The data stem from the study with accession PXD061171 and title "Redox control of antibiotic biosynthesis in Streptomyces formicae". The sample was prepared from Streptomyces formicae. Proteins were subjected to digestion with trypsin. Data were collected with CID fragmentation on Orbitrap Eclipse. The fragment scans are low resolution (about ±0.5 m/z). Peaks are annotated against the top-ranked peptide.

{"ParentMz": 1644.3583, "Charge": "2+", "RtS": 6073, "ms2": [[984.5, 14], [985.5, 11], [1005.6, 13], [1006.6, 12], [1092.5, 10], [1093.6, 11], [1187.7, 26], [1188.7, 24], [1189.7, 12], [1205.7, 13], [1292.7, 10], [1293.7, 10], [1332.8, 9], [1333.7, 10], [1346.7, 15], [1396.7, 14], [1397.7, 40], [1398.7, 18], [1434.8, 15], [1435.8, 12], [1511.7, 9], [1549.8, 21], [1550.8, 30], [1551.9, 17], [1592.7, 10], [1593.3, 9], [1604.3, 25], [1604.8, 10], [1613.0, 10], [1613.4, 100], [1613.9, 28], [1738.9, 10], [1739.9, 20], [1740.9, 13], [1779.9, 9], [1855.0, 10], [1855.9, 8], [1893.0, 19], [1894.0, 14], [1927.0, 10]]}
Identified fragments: 984.5 y6+, 1396.7 y10+, 1738.9 y13+, 1005.6 b7+, 1092.5 b8+, 1205.7 b9+, 1292.7 b10+, 1434.8 b12+, 1549.8 b13+, 1187.7 b9-H2O+, 1346.7 b11-NH3+, 985.5 y6+ iso1, 1293.7 b10+ iso1, 1435.8 b12+ iso1
Assignment: [+304.2071]-EQIASTASISAADTQIGELIAEAM[+15.9949]DK[+304.2071]
Est. probability: 0.90
Elemental formula: C127[13C]14H237N31[15N]4O51S
Calculated mass: 3286.7099 Da
Cleavages seen: 8 of 25
Precursor neutral mass: 3286.702 Da
Residues the ladder does not order: E1-A7, T14-I16, G17-I20, A21-K26